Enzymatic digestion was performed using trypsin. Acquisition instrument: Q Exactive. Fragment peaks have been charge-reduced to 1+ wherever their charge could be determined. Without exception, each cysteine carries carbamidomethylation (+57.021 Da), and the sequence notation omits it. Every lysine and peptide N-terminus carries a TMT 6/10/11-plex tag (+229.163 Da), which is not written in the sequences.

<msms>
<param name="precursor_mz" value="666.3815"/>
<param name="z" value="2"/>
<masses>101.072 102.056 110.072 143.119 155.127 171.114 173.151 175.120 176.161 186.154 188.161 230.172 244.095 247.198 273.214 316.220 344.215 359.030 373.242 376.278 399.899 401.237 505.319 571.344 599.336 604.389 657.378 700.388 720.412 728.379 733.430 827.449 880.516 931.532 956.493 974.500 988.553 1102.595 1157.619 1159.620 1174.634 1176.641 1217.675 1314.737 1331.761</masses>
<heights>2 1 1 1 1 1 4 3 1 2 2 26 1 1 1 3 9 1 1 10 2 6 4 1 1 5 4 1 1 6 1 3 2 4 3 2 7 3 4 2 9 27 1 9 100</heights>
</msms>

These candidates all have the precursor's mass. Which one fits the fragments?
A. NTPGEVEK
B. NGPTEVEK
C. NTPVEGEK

Which one? B, NGPTEVEK.

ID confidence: 99%
Peaks accounted for: y1 (376.278), y2 (505.319), y3 (604.389), y4 (733.430), y6 (931.532), y7 (988.553), b1 (344.215), b2 (401.237), b4 (599.336), b5 (728.379), b6 (827.449), b7 (956.493), a1 (316.220), a2 (373.242), a4 (571.344), a5 (700.388), parent-H2O 2+ (657.378), parent (1331.761), imm. E (102.056), cleaved tag (230.172)